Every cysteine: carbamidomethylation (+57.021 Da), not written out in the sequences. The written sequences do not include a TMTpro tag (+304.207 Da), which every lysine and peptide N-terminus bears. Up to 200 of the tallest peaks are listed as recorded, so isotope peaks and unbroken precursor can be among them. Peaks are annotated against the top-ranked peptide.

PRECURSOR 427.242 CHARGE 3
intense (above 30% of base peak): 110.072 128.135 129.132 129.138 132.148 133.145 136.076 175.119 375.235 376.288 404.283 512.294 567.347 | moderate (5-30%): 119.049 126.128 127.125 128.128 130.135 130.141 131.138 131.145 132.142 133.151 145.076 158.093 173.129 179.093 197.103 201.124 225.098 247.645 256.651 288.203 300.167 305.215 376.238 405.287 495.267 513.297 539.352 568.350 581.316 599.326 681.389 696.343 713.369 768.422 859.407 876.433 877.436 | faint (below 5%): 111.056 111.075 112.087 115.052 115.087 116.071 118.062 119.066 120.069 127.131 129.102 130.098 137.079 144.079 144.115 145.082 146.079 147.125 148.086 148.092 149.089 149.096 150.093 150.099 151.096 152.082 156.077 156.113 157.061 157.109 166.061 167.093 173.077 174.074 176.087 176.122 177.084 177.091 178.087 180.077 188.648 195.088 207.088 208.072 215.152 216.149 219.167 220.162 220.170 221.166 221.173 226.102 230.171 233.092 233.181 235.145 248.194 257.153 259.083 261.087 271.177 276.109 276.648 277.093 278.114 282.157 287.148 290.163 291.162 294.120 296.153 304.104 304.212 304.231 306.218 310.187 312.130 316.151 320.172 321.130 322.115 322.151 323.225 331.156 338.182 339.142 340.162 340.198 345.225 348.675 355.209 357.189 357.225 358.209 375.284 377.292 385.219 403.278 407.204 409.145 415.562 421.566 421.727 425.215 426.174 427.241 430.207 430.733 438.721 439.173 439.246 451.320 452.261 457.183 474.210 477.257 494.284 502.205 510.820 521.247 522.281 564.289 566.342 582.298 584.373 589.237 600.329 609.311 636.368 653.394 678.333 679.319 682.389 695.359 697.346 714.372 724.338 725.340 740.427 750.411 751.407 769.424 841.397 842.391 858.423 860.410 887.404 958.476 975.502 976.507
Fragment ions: 110.072 imm(H) | 111.075 imm(H) M+1 | 112.087 imm(R-NH3) | 126.128 reporter | 127.125 reporter | 127.131 reporter | 128.128 reporter | 128.135 reporter | 129.132 reporter | 129.138 reporter | 130.135 reporter | 130.141 reporter | 131.138 reporter | 131.145 reporter | 132.142 reporter | 132.148 reporter | 133.145 reporter | 133.151 reporter | 136.076 imm(Y) | 137.079 imm(Y) M+1 | 157.109 y1-H2O | 158.093 y1-NH3 | 173.129 int. SL-CO | 175.119 y1 | 176.122 y1 M+1 | 197.103 int. SH-CO | 201.124 int. SL | 207.088 int. SH-H2O | 225.098 int. SH | 226.102 int. SH M+1 | 247.645 y4-H2O(2+) | 256.651 y4(2+) | 257.153 y4(2+) M+1 | 271.177 y2-NH3 | 278.114 int. YN | 288.203 y2 | 291.162 y5-H2O(2+) | 294.120 int. SHS-H2O | 300.167 y5(2+) | 305.215 intact tag | 306.218 intact tag M+1 | 312.130 int. SHS | 320.172 int. HSL-H2O | 321.130 int. NSH-H2O | 338.182 int. HSL | 339.142 int. NSH | 348.675 y6-NH3(2+) | 357.189 y6(2+) | 357.225 y3-H2O | 358.209 y3-NH3 | 375.235 y3 | 376.238 y3 M+1 | 376.288 a1 | 377.292 a1 M+1 | 404.283 b1 | 405.287 b1 M+1 | 421.566 precursor-NH3(3+) | 425.215 int. SHSL | 426.174 int. NSHS | 427.241 precursor(3+) | 430.207 y7-NH3(2+) | 438.721 y7(2+) | 494.284 y4-H2O | 495.267 y4-NH3 | 502.205 int. YNSH | 512.294 y4 | 513.297 y4 M+1 | 539.352 a2 | 567.347 b2 | 568.350 b2 M+1 | 581.316 y5-H2O | 582.298 y5-NH3 | 599.326 y5 | 600.329 y5 M+1 | 653.394 a3 | 681.389 b3 | 682.389 b3 M+1 | 695.359 y6-H2O | 696.343 y6-NH3 | 697.346 y6-NH3 M+1 | 713.369 y6 | 714.372 y6 M+1 | 740.427 a4 | 750.411 b4-H2O | 751.407 b4-H2O M+1 | 768.422 b4 | 769.424 b4 M+1 | 858.423 y7-H2O | 859.407 y7-NH3 | 860.410 y7-NH3 M+1 | 876.433 y7 | 877.436 y7 M+1
Rank 1: VYNSHSLR
Est. probability: 99%
Could also be: -
Theoretical neutral mass: 1278.7005 Da; Cleavages seen: 7 of 7; Precursor neutral mass: 1278.704 Da; Order taken from the database: none

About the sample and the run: The sample: organism: Homo sapiens; influenza A virus; strain: A549; material: cells; fraction: F13. Proteins were digested with trypsin. Fragmentation technique: HCD.